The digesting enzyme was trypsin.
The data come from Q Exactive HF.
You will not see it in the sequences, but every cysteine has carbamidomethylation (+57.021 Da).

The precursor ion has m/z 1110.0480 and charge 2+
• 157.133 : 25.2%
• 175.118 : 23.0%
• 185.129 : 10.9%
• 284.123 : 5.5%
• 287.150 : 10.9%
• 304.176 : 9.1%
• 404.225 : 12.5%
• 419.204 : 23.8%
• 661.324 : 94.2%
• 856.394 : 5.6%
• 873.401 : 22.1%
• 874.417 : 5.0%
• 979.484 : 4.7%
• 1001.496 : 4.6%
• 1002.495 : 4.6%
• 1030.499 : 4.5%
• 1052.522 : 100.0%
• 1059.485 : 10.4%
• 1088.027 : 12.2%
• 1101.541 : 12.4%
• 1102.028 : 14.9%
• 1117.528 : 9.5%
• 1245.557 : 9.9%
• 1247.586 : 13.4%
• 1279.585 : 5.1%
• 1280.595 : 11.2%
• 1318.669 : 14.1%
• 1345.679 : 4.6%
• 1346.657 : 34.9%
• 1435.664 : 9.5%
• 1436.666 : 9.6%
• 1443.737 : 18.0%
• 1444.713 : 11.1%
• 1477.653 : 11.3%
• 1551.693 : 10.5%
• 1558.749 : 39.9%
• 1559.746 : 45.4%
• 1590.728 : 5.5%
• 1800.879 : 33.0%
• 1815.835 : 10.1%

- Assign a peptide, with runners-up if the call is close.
  DFRPLLMTWWPDQETQR (confidence 90%)

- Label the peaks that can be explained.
  175.118 is y1; 304.176 is internal-FR; 404.225 is y3; 419.204 is b3; 661.324 is y5; 873.401 is y7; 1052.522 is y16++; 1059.485 is y8; 1101.541 is p-NH3++; 1245.557 is y9; 1318.669 is a10; 1346.657 is b10; 1443.737 is b11; 1477.653 is y11; 1558.749 is b12; 1559.746 is b12 M+1; 1590.728 is y12; 1800.879 is y14; 1815.835 is b14

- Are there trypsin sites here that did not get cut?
  It has none.